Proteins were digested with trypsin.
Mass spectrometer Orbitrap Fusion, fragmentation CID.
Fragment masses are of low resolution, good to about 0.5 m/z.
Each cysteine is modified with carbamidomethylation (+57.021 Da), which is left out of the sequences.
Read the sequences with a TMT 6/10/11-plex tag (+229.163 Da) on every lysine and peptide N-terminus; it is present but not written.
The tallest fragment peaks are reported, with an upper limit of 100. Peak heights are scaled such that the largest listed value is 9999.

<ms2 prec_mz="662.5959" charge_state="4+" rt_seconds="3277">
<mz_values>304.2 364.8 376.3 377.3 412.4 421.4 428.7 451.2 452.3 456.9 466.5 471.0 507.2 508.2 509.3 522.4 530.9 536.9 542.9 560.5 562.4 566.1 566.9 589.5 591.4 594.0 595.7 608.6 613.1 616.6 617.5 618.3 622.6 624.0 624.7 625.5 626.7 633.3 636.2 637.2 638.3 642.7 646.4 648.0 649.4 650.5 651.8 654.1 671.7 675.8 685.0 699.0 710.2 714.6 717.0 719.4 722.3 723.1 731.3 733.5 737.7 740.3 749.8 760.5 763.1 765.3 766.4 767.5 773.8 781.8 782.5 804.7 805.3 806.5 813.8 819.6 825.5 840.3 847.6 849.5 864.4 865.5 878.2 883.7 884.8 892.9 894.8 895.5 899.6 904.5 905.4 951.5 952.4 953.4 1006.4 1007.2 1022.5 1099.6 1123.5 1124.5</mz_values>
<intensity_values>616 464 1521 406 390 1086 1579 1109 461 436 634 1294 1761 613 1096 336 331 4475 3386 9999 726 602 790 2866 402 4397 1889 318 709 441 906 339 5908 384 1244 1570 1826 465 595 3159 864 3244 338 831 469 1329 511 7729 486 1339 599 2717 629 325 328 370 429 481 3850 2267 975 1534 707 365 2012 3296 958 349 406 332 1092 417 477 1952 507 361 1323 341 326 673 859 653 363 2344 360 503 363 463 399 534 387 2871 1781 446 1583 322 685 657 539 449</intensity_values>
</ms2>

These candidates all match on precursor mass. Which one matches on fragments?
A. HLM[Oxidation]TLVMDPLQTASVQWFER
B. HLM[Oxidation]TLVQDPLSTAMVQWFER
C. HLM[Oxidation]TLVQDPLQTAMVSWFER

Best fit: A

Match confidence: 95%
Peak identities:
304.2  y2+
451.2  y3+
637.2  y4+
765.3  y5+
864.4  y6+
951.5  y7+
1022.5  y8+
1123.5  y9+
626.7  y10++
731.3  y12++
421.4  b5++
471.0  b6++
594.0  b8++
642.7  b9++
699.0  b10++
763.1  b11++
1006.4  b16++
617.5  y10-H2O++
638.3  y4+ isotope
766.4  y5+ isotope
952.4  y7+ isotope
1124.5  y9+ isotope